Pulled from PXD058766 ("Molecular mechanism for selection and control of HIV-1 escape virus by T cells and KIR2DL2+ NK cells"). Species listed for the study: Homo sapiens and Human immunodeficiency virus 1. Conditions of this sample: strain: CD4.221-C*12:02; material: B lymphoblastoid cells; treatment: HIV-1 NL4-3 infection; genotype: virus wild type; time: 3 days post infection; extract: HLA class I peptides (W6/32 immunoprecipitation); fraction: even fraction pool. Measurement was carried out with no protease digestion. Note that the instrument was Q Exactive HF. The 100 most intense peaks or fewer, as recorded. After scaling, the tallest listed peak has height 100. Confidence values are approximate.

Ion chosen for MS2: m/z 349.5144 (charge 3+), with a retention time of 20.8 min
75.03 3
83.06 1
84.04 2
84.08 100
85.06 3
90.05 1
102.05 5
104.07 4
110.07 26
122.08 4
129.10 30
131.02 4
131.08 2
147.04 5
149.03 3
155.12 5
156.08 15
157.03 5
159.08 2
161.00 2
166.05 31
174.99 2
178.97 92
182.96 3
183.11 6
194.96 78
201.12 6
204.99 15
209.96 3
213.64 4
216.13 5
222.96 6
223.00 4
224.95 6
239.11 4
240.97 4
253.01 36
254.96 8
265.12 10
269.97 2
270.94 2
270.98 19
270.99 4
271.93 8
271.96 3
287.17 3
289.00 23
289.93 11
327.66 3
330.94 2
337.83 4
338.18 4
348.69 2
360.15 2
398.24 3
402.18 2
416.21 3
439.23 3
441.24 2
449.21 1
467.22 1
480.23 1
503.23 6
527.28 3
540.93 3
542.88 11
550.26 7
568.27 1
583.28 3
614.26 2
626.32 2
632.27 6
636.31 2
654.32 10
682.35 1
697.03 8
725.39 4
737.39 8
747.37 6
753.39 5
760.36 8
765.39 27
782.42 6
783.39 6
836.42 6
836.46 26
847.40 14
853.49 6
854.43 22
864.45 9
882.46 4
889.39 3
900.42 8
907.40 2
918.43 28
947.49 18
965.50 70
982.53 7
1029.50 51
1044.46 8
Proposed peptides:
* KASKETHVM[+15.9949] | confident
PTMs: oxidation on M9; Theoretical neutral mass: 1045.5226 Da; Error: -1.2 ppm; Matched intensity: 33%; Bond coverage: 8 of 8; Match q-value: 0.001; Protein's organism: Homo sapiens; Residues whose order the peaks leave open: none
Interpreted peaks:
84.04 → imm(E-H2O)
84.08 → imm(K-NH3)
102.05 → imm(E)
110.07 → imm(H)
166.05 → y1
183.11 → b2-NH3
201.12 → y2-CH4SO
265.12 → y2
287.17 → b3
338.18 → y3-CH4SO
398.24 → b4-NH3
402.18 → y3
439.23 → y4-CH4SO
441.24 → b8 2+
503.23 → y4
527.28 → b5-NH3
568.27 → y5-CH4SO
614.26 → y5-H2O
632.27 → y5
760.36 → y6
765.39 → b7-NH3
782.42 → b7
783.39 → y7-CH4SO
847.40 → y7
854.43 → y8-CH4SO
864.45 → b8-NH3
900.42 → y8-H2O
918.43 → y8